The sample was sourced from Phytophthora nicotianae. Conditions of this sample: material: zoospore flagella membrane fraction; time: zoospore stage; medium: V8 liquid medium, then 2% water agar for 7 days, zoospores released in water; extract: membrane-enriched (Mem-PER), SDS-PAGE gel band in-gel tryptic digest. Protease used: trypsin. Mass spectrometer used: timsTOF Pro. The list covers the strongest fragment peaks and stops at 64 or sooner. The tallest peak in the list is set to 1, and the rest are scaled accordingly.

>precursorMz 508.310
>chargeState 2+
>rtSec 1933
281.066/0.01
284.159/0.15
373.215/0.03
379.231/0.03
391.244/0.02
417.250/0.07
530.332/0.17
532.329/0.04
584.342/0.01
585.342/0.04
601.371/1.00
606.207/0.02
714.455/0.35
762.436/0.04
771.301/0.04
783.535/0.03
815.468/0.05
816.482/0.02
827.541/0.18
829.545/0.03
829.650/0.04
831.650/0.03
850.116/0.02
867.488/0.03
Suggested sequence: STLIALIER [0.65] or STLIALLER [0.30]
Peak identities for the first candidate:
417.250	y3
530.332	y4
601.371	y5
714.455	y6
827.541	y7
584.342	y5-NH3
284.159	b3-H2O